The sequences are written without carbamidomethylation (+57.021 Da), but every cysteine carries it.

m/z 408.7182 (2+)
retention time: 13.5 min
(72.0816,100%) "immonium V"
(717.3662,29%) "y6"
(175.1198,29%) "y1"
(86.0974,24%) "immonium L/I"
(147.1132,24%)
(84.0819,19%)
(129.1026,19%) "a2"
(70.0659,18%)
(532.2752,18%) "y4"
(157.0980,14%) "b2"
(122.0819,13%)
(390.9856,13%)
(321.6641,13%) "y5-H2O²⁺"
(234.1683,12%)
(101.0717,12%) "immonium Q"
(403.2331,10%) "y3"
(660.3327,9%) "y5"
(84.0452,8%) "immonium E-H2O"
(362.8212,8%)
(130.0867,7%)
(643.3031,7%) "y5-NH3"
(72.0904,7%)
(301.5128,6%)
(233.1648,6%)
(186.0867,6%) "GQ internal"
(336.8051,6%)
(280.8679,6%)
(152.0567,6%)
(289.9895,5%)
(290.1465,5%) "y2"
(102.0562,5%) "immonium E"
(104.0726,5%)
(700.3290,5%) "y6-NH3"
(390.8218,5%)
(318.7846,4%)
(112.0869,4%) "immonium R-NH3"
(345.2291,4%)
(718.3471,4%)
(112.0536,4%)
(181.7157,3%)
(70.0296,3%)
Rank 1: VGQELDR (very strong, 99%)
Molecular formula: C33H57N11O13
Precursor error: +9.9 ppm
Explained intensity: 63%
Backbone bonds with an ion: 6 of 6
From protein: N-acylglucosamine 2-epimerase (RENBP, P51606)
Species: Homo sapiens
Measured neutral mass: 815.422 Da

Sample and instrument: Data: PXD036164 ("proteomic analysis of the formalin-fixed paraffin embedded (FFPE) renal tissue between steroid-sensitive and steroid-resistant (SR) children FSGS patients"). The sample was sourced from Homo sapiens. The sample: material: kidney biopsy, formalin-fixed paraffin-embedded; clinical group: focal segmental glomerulosclerosis (children). Proteins were cut into peptides with trypsin. Instrument and fragmentation method: Q Exactive HF, HCD.